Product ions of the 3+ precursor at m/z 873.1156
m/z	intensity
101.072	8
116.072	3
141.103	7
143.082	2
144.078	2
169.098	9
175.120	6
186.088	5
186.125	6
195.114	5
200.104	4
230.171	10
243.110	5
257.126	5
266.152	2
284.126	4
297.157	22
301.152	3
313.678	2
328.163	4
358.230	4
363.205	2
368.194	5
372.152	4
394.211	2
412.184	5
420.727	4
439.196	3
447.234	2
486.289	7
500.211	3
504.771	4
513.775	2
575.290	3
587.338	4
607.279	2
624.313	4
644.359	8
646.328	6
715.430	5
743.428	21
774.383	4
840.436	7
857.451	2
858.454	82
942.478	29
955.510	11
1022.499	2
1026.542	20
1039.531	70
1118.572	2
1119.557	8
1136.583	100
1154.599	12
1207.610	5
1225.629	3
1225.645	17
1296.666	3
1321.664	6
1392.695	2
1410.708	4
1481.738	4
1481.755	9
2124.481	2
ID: [TMT6plex]-QQTGVDPAQAANAPPPAQAQSGQR
Est. probability: 99%
Alternatives: n/a
Mods: a TMT 6/10/11-plex tag on the N-terminus | Theoretical neutral mass: 2616.3207 Da | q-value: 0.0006 | From protein: YMGG-like Gly-zipper domain-containing protein (H16_A3626, Q0K5N8) | Location: 63-86 | Species: Cupriavidus necator | Neutral mass: 2616.325 Da | Stretches of unproven order: P16-A17, S21-Q23
Peak labels: Q immonium at 101.072, PA-CO internal at 141.103, AA internal at 143.082, PA internal at 169.098, y(1) at 175.120, AN internal at 186.088, PP internal at 195.114, AQ internal at 200.104, tag ion at 230.171, AAN internal at 257.126, APP internal at 266.152, DPA internal at 284.126, PAQ internal at 297.157, QAQ internal at 328.163, b(1) at 358.230, APPP internal at 363.205, PAQA internal at 368.194, PPAQ internal at 394.211, DPAQ internal at 412.184, y(4) at 447.234, b(2) at 486.289, y(5) at 575.290, b(3) at 587.338, b(4) at 644.359, y(6) at 646.328, a(5) at 715.430, b(5) at 743.428, y(7) at 774.383, b(6)-H2O at 840.436, b(6) at 858.454, y(9) at 942.478, b(7) at 955.510, y(10)-NH3 at 1022.499, b(8) at 1026.542, y(10) at 1039.531, y(11)-H2O at 1118.572, y(11)-NH3 at 1119.557, y(11) at 1136.583, b(9) at 1154.599, y(12) at 1207.610, b(10) at 1225.645, b(11) at 1296.666, y(13) at 1321.664, y(14) at 1392.695, b(12) at 1410.708, b(13) at 1481.755

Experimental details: The sample material stems from Cupriavidus necator H16. Experimental condition: strain: H16; material: cells. Enzyme: trypsin. Source instrument: Q Exactive. The peak lists were processed by MaxQuant, which moves fragments of known charge to their 1+ m/z.